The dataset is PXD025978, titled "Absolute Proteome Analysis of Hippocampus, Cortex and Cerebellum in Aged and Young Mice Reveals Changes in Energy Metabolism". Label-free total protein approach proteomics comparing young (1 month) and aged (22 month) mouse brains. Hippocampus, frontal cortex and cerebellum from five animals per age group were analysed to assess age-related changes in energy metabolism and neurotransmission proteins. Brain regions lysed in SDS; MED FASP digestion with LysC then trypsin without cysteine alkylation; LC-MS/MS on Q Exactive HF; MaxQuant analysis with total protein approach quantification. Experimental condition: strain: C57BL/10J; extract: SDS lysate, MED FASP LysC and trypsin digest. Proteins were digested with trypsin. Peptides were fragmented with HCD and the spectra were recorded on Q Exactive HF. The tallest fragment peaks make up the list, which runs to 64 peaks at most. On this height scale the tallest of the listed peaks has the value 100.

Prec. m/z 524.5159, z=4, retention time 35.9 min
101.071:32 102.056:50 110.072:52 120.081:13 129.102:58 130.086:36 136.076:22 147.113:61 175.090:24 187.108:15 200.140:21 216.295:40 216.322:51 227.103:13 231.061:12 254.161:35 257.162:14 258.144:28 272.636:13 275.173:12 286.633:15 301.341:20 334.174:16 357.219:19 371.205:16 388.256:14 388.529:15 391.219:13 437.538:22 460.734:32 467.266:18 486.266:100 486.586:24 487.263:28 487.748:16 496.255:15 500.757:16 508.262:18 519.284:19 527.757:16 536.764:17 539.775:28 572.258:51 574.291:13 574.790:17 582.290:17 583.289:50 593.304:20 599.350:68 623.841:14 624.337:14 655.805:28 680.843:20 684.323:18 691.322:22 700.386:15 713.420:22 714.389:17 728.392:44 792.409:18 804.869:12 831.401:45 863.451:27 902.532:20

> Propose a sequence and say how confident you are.
1. RVTELECVSSQANAVHSHK - 0.99

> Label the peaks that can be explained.
Imm-Q: 101.071
Imm-E: 102.056
Imm-H: 110.072
y1-H2O: 129.102
y1-NH3: 130.086
y1: 147.113
b3: 357.219
y3: 371.205
b4: 486.266
y9-NH3^2: 487.748
y9^2: 496.255
y4: 508.262
y10^2: 539.775
y11^2: 583.289
b5: 599.350
y13^2: 684.323
b6: 728.392
y7: 792.409
b7: 831.401
y8: 863.451

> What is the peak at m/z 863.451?
Identity of m/z 863.451: y8 - the last 8 residues (ANAVHSHK), charge 1+.

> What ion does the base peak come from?
What appears at m/z 486.266 is b4, namely the first 4 residues (RVTE), charge 1+.